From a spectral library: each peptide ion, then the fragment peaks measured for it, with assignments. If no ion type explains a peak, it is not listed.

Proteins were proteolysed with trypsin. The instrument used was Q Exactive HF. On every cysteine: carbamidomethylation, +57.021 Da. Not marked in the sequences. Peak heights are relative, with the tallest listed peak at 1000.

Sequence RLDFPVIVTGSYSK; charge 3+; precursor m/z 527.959
(120.081,1000) Imm-F
(129.102,415) y1-H2O
(130.086,225) y1-NH3
(136.076,704) Imm-Y
(147.113,477) y1
(173.128,121) int VT-CO
(197.127,115) int PV
(201.123,126) int VT
(234.144,310) y2
(385.218,464) b3
(397.206,74) y3
(532.287,983) b4
(541.259,234) y5
(642.312,422) y6
(700.415,385) a6
(728.409,790) b6
(741.375,244) y7
(813.497,130) a7
(841.492,271) b7
(854.456,110) y8
Chance of being right: 0.99

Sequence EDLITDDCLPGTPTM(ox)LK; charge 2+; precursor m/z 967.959
(147.112,63) y1
(215.138,142) int IT
(217.082,67) a2
(227.066,159) b2-H2O
(229.120,53) int DL
(245.076,871) b2
(330.168,61) a3
(340.149,183) b3-H2O
(342.201,63) int DLI
(358.161,630) b3
(407.230,57) y3
(453.230,49) b4-H2O
(459.220,56) int PTM(ox)L
(471.240,49) b4
(541.335,451) y5-CH4SO
(554.282,50) b5-H2O
(587.326,52) y5-H2O
(605.329,596) y5
(796.453,776) y8-CH4SO
(842.450,75) y8-H2O
(860.452,1000) y8
(1248.604,45) y11
(1299.612,66) y12-CH4SO
(1400.659,192) y13-CH4SO
(1464.660,77) y13
(1465.666,79) y13 13C
Chance of being right: 0.99

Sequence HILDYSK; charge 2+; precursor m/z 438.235
(84.081,374) Imm-K-NH3
(86.097,1000) Imm-L/I
(88.040,41) Imm-D
(110.072,699) Imm-H
(129.102,341) y1-H2O
(130.086,221) y1-NH3
(136.076,332) Imm-Y
(147.113,283) y1
(216.134,72) y2-H2O
(223.155,503) a2
(234.145,203) y2
(251.150,235) b2
(342.204,64) int ILD
(346.224,87) b3-H2O
(397.207,115) y3
(479.263,106) b4
(625.318,69) y5
Chance of being right: 0.95

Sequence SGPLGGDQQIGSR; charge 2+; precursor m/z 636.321
(101.071,51) Imm-Q
(155.081,108) int GP
(175.119,187) y1
(183.149,380) int PL-CO
(211.144,51) int PL
(242.113,424) b3
(268.165,45) int GPL
(319.171,171) y3
(432.255,101) y4
(564.292,101) y11++
(671.346,42) y6-NH3
(688.374,282) y6
(803.403,85) y7
(860.425,279) y8
(900.427,36) y9-NH3
(917.443,1000) y9
(1030.529,211) y10
Chance of being right: 0.99

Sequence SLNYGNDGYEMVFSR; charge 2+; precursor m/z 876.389
(136.075,766) Imm-Y
(173.129,1000) a2
(175.119,412) y1
(193.098,200) int YG-CO
(201.123,625) b2
(221.092,128) int YG
(315.162,138) b3
(409.218,432) y3
(988.451,578) y8
(1217.522,142) y10
(1274.543,640) y11
(1437.596,219) y12
Chance of being right: 0.99